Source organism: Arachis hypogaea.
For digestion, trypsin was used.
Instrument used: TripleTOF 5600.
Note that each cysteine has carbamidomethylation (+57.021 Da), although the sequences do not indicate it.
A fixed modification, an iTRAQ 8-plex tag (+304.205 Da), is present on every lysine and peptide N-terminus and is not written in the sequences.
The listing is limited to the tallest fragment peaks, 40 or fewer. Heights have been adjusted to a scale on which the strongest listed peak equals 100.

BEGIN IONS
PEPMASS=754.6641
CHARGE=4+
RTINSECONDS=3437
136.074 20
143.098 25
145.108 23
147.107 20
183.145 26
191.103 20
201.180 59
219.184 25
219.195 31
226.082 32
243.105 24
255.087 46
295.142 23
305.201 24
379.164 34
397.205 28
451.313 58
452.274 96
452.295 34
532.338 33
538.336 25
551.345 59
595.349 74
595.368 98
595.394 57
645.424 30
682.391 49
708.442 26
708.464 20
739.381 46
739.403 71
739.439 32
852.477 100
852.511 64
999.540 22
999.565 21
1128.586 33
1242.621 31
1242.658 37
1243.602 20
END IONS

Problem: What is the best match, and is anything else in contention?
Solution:
1. FVMGLFENPLADQSLVNQLGSK (99%)

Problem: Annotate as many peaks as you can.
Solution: 397.21 [PLAD internal], 451.31 [y1], 452.27 [b1], 551.35 [b2], 595.37 [y3], 682.39 [b3], 708.46 [y4], 739.40 [b4], 852.51 [b5], 999.57 [b6], 1128.59 [b7], 1242.66 [b8]